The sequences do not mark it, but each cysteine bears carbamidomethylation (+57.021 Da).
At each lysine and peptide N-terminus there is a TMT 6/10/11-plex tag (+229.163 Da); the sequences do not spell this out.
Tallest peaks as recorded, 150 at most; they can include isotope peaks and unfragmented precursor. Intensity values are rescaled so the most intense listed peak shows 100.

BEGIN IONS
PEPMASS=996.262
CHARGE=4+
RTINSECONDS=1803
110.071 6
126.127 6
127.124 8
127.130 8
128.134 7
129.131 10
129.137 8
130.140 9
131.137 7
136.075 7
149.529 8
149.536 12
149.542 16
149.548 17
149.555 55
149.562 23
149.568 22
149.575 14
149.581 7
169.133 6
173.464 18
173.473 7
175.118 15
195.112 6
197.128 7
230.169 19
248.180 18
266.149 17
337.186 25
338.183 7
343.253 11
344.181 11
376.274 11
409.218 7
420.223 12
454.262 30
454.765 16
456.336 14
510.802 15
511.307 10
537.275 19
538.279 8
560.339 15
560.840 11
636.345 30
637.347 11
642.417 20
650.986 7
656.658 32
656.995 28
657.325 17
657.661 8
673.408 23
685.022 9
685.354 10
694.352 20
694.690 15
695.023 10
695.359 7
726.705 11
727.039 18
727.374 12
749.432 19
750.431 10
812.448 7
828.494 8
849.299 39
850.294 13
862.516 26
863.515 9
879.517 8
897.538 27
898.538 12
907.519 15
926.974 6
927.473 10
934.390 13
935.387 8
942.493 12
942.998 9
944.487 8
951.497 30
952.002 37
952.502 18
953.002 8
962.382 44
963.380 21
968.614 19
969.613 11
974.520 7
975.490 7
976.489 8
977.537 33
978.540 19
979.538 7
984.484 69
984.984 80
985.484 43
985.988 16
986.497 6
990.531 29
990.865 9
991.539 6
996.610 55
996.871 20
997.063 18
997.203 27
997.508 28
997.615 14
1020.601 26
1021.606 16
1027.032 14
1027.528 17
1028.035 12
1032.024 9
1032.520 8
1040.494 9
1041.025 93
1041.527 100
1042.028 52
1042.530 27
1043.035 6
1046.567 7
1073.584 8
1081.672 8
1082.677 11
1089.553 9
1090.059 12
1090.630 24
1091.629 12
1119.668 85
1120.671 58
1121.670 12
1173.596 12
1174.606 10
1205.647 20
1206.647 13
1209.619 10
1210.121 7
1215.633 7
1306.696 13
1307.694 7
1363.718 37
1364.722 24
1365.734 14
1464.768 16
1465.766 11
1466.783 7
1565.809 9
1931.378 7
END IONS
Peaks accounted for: 110.071 immonium H, 126.127 tag reporter, 127.124 tag reporter, 127.130 tag reporter, 128.134 tag reporter, 129.131 tag reporter, 129.137 tag reporter, 130.140 tag reporter, 131.137 tag reporter, 136.075 immonium Y, 169.133 int. VP-28, 175.118 y1, 195.112 int. PP, 197.128 int. VP, 230.169 whole tag, 266.149 int. PPA, 337.186 int. PPAA, 338.183 y2, 343.253 b1, 409.218 y3, 454.262 b6^2, 454.765 b6^2+i, 510.802 b7^2, 511.307 b7^2+i, 537.275 y4, 538.279 y4+i, 560.339 b8^2, 560.840 b8^2+i, 636.345 y5, 637.347 y5+i, 656.658 b16^3, 656.995 b16^3+i, 657.325 b16^3+2i, 657.661 b16^3+3i, 673.408 b4, 694.352 b17^3, 694.690 b17^3+i, 695.023 b17^3+2i, 695.359 b17^3+3i, 726.705 b18^3, 727.039 b18^3+i, 727.374 b18^3+2i, 749.432 y6, 750.431 y6+i, 862.516 y7, 863.515 y7+i, 879.517 a6, 907.519 b6, 926.974 b15^2, 927.473 b15^2+i, 942.493 y18-18^2, 942.998 y18-18^2+i, 951.497 y18^2, 952.002 y18^2+i, 952.502 y18^2+2i, 953.002 y18^2+3i, 977.537 y8, 978.540 y8+i, 979.538 y8+2i, 984.484 b16^2, 984.984 b16^2+i, 985.484 b16^2+2i, 985.988 b16^2+3i, 1020.601 b7, 1021.606 b7+i, 1032.024 b17-18^2, 1032.520 b17-18^2+i, 1041.025 b17^2, 1041.527 b17^2+i, 1042.028 b17^2+2i, 1042.530 b17^2+3i, 1073.584 y9-17, 1089.553 b18^2, 1090.059 b18^2+i, 1090.630 y9, 1091.629 y9+i, 1119.668 b8, 1120.671 b8+i, 1121.670 b8+2i, 1173.596 b20^2, 1205.647 y10, 1206.647 y10+i, 1215.633 b33^3, 1306.696 y11, 1307.694 y11+i, 1363.718 y12, 1364.722 y12+i, 1365.734 y12+2i, 1464.768 y13, 1465.766 y13+i, 1565.809 y14
Leading candidate: LQTTPHIVPPHGDDDDLPPAATTGTDLDLLVQAYR, probability 0.99
Calculated mass: 3981.0323 Da; Explained intensity: 66%; Bonds covered: 24 of 34; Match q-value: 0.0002; Order taken from the database: Q2-T4, P5-H6, P9-D15, P19-A20

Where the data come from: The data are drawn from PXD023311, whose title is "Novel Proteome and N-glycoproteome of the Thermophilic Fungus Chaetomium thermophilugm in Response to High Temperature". Material from Thermochaetoides thermophila was analysed. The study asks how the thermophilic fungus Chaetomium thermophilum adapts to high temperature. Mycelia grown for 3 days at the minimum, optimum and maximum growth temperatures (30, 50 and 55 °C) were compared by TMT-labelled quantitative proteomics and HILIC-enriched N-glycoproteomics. Conditions of this sample: strain: CGMCC 3.17990; material: mycelium; medium: CCM medium; time: 3 days growth; temperature: 30, 50 and 55 °C mixed in one TMT set; fraction: 14. Enzyme: trypsin. Spectra were recorded on Q Exactive Plus using HCD fragmentation.